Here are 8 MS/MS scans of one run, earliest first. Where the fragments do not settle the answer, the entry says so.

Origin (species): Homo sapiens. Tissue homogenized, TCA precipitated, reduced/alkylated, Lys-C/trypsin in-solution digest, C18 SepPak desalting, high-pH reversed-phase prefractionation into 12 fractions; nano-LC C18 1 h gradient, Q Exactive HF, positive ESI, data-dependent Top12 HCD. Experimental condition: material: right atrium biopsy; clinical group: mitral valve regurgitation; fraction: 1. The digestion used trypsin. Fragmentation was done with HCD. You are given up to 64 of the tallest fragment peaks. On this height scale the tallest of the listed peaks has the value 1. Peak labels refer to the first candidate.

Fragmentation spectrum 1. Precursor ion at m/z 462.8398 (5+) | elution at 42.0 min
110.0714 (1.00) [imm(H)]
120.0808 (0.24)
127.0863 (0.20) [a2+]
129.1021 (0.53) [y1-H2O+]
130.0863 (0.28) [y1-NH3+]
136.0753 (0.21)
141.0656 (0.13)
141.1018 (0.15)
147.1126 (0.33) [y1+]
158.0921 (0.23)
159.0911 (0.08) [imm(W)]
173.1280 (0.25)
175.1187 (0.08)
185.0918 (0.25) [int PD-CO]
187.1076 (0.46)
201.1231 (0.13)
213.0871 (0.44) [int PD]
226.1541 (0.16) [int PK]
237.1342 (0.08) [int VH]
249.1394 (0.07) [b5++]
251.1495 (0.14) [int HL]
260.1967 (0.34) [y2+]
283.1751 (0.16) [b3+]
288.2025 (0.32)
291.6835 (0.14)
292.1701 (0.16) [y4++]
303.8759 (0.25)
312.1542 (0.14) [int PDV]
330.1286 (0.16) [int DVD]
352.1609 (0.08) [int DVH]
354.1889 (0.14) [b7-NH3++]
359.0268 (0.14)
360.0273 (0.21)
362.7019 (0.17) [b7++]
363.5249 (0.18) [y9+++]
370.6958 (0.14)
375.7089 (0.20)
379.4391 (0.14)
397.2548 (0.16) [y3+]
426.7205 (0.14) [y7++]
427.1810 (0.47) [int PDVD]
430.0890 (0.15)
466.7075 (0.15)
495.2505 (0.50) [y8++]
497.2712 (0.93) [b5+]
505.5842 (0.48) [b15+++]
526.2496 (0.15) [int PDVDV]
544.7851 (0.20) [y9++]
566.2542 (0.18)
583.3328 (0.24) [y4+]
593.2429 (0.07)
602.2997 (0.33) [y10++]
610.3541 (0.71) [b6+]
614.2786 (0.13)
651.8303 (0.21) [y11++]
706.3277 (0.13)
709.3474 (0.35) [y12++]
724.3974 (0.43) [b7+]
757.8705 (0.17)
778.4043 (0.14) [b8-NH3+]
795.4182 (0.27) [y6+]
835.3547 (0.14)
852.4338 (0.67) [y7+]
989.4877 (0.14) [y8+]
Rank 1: GPKVDINAPDVDVHGPDWHLK with an M+1 precursor
How sure: 99%

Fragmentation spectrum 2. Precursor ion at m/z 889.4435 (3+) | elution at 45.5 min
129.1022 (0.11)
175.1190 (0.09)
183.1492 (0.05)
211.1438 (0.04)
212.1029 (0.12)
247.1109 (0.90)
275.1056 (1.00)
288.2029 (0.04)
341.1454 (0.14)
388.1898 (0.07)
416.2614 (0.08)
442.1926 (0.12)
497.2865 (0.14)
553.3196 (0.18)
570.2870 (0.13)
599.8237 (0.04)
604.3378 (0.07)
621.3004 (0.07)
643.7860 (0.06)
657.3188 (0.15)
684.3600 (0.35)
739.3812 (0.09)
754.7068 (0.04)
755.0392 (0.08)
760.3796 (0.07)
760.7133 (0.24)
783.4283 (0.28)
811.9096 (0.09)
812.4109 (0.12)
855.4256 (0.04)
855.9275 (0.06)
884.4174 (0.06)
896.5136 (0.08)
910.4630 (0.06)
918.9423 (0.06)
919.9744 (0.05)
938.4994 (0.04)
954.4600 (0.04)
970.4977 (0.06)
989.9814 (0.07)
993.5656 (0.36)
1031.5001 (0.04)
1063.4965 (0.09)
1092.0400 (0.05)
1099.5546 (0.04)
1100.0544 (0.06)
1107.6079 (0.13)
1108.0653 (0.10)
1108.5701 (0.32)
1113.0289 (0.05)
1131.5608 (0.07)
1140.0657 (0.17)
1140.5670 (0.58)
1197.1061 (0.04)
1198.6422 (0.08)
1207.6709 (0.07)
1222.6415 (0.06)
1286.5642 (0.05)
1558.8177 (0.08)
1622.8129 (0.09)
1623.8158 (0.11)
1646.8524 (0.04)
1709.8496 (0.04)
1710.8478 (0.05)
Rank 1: no confident match

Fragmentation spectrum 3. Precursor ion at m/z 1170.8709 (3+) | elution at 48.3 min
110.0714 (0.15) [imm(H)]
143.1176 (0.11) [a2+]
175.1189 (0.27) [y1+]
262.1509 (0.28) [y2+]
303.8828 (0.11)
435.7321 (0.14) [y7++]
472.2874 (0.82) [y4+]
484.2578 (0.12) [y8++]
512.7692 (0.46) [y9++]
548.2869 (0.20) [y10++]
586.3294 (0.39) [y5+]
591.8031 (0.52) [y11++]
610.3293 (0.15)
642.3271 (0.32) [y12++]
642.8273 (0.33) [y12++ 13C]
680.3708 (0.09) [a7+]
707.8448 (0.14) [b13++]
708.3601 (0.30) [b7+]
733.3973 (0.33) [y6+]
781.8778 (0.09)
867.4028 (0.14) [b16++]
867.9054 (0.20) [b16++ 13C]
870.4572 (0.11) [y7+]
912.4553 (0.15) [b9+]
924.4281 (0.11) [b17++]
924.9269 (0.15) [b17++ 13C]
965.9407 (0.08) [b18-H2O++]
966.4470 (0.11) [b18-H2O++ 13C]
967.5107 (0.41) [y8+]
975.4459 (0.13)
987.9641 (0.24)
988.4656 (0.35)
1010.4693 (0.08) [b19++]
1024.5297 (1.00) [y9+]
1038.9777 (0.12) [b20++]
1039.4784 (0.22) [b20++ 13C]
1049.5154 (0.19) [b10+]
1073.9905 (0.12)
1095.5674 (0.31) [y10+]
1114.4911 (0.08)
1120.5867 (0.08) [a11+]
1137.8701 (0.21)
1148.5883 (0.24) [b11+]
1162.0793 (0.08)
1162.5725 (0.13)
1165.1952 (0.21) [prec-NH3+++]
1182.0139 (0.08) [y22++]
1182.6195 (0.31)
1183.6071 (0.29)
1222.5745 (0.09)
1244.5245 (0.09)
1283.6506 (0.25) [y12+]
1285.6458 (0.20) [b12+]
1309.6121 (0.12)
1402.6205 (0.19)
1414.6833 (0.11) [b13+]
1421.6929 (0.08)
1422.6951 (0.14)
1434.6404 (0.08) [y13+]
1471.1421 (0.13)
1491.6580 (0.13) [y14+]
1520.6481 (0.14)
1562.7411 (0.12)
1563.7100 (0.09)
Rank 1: GLTEGLHGFHVHEFGDNTAGC(+47.98)TSAGPHFNPLSR
How sure: 90%

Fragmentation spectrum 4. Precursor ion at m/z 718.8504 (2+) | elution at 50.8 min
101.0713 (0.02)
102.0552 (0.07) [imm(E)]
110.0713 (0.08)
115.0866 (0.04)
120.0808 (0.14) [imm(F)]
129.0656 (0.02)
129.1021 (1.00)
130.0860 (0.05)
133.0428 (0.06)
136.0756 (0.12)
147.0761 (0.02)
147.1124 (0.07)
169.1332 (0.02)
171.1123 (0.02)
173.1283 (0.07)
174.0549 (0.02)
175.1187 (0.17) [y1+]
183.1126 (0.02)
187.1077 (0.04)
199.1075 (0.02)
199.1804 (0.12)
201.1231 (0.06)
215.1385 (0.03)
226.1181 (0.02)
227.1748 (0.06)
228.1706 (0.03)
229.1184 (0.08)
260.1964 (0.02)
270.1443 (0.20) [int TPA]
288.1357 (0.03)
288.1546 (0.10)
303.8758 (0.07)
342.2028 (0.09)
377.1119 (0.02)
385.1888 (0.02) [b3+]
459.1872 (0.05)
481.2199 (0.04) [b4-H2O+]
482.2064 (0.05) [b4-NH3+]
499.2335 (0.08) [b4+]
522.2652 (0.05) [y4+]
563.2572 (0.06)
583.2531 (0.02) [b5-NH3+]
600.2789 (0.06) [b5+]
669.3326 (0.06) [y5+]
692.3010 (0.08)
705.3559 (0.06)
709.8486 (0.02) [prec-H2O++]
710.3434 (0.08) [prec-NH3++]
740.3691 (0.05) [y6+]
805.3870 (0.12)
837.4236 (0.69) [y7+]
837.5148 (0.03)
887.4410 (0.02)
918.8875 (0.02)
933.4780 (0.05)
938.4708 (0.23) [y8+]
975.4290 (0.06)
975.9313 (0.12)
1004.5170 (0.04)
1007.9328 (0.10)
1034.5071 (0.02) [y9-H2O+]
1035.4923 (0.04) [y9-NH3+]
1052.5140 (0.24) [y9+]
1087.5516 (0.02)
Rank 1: C(+39.99)LKNTPAFFAER
How sure: 70%
Next best: anything else 30%

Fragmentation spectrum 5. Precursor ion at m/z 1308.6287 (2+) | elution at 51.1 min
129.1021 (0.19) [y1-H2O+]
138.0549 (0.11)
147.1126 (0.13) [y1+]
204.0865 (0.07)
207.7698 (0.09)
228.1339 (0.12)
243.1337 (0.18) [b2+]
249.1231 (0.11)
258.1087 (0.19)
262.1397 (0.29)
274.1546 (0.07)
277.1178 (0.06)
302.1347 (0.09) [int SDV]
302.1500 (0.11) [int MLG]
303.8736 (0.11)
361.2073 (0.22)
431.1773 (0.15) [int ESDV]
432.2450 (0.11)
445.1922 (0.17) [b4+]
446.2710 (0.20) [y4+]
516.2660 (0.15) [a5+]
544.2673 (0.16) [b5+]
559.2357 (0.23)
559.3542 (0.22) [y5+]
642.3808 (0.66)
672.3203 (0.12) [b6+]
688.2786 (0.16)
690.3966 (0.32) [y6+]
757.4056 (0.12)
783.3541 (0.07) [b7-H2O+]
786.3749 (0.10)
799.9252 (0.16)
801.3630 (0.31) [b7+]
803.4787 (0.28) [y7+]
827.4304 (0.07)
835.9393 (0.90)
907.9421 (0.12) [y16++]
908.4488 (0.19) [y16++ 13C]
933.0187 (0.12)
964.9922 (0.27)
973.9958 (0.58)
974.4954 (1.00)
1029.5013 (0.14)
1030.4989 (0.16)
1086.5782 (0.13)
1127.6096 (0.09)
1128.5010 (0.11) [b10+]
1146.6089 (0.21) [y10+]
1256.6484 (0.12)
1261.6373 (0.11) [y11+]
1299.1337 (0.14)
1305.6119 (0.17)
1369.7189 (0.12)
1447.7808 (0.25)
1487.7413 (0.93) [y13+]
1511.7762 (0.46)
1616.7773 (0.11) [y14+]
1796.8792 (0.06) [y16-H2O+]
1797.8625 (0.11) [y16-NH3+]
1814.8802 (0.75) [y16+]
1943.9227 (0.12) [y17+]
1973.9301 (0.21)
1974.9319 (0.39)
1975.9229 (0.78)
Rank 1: IESDVQEPTEPEDDLDIMLGNKK with an M+1 precursor
How sure: 99%

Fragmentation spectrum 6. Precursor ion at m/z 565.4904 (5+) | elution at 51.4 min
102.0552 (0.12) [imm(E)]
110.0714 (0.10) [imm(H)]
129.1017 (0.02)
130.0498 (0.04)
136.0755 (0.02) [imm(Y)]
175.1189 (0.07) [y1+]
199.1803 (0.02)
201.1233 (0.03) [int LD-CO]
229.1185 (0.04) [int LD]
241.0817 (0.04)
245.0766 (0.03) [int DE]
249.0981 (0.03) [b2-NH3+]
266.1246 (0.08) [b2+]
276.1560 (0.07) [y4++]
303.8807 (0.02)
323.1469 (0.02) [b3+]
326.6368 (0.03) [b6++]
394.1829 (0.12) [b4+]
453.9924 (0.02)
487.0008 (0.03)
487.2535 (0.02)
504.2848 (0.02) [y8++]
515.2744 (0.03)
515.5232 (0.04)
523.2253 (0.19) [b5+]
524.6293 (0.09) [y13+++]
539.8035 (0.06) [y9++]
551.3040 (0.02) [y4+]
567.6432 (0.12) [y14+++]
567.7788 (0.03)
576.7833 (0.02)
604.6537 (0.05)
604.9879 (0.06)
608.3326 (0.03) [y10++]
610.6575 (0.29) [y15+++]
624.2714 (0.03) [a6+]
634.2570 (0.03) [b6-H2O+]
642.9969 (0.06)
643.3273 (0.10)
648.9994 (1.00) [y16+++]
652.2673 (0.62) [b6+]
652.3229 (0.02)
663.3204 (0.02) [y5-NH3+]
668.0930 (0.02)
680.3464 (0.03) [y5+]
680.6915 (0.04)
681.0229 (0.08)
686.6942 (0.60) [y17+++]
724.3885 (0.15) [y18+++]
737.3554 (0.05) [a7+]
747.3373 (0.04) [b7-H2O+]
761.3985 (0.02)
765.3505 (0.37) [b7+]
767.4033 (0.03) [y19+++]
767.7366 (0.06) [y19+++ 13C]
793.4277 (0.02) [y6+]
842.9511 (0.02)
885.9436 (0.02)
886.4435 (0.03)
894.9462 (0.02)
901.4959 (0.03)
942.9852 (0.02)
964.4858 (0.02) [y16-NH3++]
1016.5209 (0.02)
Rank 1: HQGAEELLDEESRIHATLLEYGRR with an M+1 precursor
How sure: 99%

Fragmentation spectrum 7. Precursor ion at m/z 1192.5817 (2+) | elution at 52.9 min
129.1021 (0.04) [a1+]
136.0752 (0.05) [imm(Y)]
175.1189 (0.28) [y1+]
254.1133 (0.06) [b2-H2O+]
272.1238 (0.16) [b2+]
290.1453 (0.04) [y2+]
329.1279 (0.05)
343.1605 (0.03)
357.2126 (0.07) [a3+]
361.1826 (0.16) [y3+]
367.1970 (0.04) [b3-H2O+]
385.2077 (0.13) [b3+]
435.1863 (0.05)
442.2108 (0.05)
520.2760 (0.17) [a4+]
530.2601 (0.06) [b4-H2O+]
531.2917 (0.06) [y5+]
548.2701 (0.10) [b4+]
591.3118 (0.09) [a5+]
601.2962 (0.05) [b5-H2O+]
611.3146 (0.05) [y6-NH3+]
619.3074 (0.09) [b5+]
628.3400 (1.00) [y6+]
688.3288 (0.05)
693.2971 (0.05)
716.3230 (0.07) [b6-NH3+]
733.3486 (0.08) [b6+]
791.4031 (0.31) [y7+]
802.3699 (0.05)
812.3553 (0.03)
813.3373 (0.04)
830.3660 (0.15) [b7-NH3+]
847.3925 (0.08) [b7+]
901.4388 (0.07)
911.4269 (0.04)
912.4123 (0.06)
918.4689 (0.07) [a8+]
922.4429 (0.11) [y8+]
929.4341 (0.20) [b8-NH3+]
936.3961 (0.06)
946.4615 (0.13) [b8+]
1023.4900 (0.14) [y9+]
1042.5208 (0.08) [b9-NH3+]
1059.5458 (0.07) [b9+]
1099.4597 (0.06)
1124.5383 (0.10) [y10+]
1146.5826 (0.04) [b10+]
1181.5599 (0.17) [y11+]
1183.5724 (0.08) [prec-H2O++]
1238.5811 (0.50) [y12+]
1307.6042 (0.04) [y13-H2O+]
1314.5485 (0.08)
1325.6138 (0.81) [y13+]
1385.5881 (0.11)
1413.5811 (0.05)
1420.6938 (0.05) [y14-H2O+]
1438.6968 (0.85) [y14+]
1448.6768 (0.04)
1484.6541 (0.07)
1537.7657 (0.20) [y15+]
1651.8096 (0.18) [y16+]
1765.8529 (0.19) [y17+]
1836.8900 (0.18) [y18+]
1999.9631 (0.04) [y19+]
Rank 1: (+27.99)-KDLYANNVLSGGTTMYPGIADR
How sure: 85%
Next best: anything else 15%

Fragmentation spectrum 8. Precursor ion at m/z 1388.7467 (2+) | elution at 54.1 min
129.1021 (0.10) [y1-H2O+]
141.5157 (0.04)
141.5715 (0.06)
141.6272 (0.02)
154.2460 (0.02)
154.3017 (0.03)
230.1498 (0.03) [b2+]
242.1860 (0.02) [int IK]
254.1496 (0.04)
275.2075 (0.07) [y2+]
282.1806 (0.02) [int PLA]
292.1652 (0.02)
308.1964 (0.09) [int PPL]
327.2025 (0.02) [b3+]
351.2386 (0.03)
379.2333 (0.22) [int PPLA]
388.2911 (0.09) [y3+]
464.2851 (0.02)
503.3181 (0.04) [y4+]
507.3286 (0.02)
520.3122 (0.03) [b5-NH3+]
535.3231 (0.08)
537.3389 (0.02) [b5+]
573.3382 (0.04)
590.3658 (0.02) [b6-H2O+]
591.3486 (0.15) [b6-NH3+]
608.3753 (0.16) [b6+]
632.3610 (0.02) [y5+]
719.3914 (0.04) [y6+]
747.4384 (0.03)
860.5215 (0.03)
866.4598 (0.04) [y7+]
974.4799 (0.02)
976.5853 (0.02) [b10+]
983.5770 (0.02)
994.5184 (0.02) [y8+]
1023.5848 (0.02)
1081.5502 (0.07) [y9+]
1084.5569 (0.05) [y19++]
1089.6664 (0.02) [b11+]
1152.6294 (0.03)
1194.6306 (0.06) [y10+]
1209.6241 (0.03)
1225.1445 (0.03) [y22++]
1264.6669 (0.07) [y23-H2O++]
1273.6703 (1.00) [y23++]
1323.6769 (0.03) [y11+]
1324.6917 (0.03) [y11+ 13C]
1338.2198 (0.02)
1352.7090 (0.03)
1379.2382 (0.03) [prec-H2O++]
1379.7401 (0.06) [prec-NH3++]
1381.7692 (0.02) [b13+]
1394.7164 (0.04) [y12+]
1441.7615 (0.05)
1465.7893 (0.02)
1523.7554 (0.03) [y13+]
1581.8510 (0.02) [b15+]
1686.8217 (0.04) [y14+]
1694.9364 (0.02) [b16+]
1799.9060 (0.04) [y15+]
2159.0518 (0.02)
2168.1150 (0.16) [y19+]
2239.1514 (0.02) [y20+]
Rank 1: TKPPLAPGTILYEAELSQFSEDIKK with an M+1 precursor
How sure: 99%